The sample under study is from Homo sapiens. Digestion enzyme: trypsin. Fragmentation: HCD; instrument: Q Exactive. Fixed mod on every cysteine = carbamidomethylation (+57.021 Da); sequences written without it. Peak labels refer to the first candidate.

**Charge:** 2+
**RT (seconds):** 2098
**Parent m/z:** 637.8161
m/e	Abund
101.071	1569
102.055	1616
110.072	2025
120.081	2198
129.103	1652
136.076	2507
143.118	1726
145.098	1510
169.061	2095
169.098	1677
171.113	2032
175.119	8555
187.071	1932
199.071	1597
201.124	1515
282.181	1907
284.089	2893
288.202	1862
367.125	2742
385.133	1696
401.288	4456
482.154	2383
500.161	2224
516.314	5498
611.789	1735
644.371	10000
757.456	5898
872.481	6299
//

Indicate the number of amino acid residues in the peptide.
11 residues.

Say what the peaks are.
101.07 is imm. Q, 102.06 is a1, 169.06 is b2-H2O, 175.12 is y1, 187.07 is b2, 284.09 is b3-H2O, 288.20 is y2, 385.13 is b4-H2O, 401.29 is y3, 500.16 is b5-H2O, 516.31 is y4, 644.37 is y5, 757.46 is y6, 872.48 is y7

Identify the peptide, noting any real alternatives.
EGDTDIQDLLR - 0.99

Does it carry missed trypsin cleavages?
No, none.